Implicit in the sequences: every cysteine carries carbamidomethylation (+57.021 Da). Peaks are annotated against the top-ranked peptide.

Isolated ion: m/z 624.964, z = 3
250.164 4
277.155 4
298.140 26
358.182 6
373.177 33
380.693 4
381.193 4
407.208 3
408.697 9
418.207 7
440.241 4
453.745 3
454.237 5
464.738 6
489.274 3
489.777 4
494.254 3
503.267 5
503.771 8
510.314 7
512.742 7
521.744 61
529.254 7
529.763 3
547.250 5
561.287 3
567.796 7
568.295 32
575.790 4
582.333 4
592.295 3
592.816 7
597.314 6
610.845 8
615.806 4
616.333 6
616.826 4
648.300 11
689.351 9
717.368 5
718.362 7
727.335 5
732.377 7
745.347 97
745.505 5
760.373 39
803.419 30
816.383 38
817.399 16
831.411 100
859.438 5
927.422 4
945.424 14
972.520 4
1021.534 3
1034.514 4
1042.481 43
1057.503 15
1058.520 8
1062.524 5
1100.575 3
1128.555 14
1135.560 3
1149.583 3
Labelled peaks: y3 +NER at 418.207; y4 +E at 547.250; y5 +T at 648.300; y6 +P at 745.347; y6²⁺ at 373.177; y7 +A at 816.383; y7²⁺ at 408.697; y8 +E at 945.424; y9 +P at 1042.481; y9²⁺ at 521.744; b4 at 561.287; b7 +AGA at 760.373; b7²⁺ at 380.693; b8 +A at 831.411; b9²⁺ +P at 464.738; b10 +E at 1057.503; b10²⁺ at 529.254; b11 +A at 1128.555; y6-H2O at 727.335; y8-H2O at 927.422; y9-H2O²⁺ at 512.742; b8-H2O²⁺ at 407.208; a7 at 732.377; a8 at 803.419; APE internal at 298.140
Suggested sequence: FREQAGAAPEAPTENER (99%)
Modified residues: none
Chemical formula: C78H121N25O29
Calculated mass: 1871.8762 Da
Matched intensity: 72%
Taxon: Myxococcus xanthus
Measured neutral mass: 1871.870 Da

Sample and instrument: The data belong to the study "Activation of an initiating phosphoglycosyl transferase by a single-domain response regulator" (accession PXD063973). Species sampled: Myxococcus xanthus DK 1622. Sample conditions: strain: DK1622 background; material: cells. The protein sample was treated with trypsin for digestion. MS instrument: Orbitrap Exploris 480 | fragmentation: HCD.